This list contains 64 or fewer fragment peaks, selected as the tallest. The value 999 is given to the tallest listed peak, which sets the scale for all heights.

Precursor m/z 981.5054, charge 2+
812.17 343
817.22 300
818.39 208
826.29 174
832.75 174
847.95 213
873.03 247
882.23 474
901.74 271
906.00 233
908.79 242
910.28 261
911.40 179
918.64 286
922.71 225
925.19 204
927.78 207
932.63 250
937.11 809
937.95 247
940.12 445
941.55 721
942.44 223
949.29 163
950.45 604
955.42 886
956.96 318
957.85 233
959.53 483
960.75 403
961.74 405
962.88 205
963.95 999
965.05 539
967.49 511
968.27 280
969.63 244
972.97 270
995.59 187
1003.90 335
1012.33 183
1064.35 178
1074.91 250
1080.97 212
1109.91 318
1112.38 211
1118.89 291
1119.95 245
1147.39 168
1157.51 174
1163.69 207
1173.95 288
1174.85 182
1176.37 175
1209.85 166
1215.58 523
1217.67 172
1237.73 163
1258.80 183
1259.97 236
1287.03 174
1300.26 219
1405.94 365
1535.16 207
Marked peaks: y8 (832.75), y10 +GN (1003.90), y11 +D (1118.89), y14 +DAT (1405.94), b9 (959.53), p-H2O^2 (972.97), y11+i (1119.95)
Proposed peptide: TVLDKDATDGNALTETGIK - strong
Modified residues: none
Formula: C82H140N22O33
Theoretical neutral mass: 1960.9953 Da
Precursor error: +0.5 ppm
Bond coverage: 4 of 18
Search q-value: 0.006
Protein: etheroleic acid synthase (SELMODRAFT_181219, D8SMJ8)
Residues: 194-212
Protein's organism: Selaginella moellendorffii
Neutral mass: 1960.996 Da
Order not shown by the fragments: T1-K5, D6-T8, G10-N11, A12-K19

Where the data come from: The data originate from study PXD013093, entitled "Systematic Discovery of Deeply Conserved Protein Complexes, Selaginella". The sample was prepared from Selaginella moellendorffii. The sample: run type: fraction series; material: green tissue; extract: native protein extract, size exclusion chromatography; fraction: SEC fraction 30. Proteolysis was carried out with trypsin. Which instrument? Orbitrap Fusion Lumos. Fragments were measured at unit resolution, so match them within 0.5 m/z.